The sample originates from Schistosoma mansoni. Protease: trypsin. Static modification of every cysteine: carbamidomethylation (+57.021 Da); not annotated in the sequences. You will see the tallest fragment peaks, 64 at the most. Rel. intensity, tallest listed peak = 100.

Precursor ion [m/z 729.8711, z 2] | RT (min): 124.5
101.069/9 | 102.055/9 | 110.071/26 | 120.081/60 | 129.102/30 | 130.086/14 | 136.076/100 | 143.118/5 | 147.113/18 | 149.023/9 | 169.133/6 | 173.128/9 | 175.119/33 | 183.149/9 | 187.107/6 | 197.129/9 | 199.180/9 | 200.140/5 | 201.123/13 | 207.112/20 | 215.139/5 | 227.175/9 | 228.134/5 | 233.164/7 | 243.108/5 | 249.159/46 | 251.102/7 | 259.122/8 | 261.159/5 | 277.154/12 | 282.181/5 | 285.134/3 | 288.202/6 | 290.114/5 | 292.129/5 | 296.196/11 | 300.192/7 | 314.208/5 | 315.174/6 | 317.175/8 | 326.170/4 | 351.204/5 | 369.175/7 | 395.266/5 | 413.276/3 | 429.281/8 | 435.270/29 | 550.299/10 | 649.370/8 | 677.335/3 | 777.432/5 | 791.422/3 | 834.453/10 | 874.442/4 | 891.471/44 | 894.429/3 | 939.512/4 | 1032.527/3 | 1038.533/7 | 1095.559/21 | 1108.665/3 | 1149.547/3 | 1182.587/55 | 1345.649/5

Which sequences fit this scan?
IYSGFGGQVDFIR
Certainty: 0.99

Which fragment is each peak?
136.076	Imm-Y
120.081	Imm-F
1182.587	y11
249.159	a2
891.471	y8
175.119	y1
435.270	y3
1095.559	y10
277.154	b2
834.453	y7
550.299	y4
101.069	Imm-Q
649.370	y5
1038.533	y9
251.102	internal-YS
233.164	internal-FI-CO
288.202	y2
292.129	internal-SGF
261.159	internal-FI
1345.649	y12
200.140	internal-QV-CO
228.134	internal-QV
777.432	y6
243.108	internal-GGQ
874.442	y8-NH3